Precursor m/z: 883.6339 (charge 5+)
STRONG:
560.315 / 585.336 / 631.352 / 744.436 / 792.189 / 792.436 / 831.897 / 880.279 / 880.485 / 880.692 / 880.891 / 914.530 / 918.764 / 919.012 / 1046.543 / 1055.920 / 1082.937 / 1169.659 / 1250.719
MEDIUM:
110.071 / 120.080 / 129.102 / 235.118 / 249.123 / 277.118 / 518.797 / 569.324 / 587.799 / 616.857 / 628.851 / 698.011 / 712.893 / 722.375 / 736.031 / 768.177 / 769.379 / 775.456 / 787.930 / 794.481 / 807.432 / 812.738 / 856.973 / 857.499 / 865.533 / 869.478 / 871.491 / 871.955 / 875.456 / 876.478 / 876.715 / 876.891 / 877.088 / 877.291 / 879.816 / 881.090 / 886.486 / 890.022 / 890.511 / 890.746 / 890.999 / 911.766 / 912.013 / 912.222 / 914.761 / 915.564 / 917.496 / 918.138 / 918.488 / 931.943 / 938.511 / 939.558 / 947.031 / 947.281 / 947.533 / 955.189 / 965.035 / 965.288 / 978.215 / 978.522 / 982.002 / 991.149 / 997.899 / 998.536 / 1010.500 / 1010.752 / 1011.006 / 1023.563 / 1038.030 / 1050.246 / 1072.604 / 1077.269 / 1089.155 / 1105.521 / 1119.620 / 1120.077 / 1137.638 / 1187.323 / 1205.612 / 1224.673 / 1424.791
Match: not identified
Measured neutral mass: 4413.133 Da

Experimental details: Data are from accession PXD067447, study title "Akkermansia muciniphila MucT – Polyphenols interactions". The sample was obtained from Akkermansia muciniphila ATCC BAA-835. Experimental condition: strain: MucT (ATCC BAA-835); material: cells; medium: basal medium; treatment: vehicle control; time: 21 h. Proteolytic enzyme: trypsin. Run on Orbitrap Exploris 480, fragmented with HCD.